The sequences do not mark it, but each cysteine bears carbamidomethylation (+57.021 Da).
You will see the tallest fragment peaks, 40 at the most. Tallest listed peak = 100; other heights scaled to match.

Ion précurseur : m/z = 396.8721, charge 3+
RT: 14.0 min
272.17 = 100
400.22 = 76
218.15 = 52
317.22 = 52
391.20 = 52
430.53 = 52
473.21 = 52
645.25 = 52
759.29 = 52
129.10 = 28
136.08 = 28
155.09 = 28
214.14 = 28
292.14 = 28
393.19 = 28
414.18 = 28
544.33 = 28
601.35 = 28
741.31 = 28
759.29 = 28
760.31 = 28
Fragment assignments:
mz,ion
218.15,y2
317.22,y3
544.33,y5
601.35,y6
136.08,b2²⁺
473.21,b4
645.25,b6
759.29,b7
129.10,y1-H2O
393.19,y8-H2O²⁺
741.31,b7-H2O
391.20,parent-NH3³⁺
Hits: {"NRDSDGNLVAK": 0.99}
Mods: none
Chemical formula: C47H81N17O19
Calculated monoisotopic mass: 1187.5895 Da
Precursor mass error: +4.2 ppm
Matched intensity: 52%
Backbone bonds with an ion: 7 of 10
Measured neutral mass: 1187.594 Da
Residues whose order the peaks leave open: N1-R2, D3-S4, A10-K11

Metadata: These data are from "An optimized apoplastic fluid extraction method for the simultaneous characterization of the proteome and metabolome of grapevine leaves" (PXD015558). The specimen is from Vitis vinifera. Digestion protease: trypsin. Instrument: TripleTOF 6600.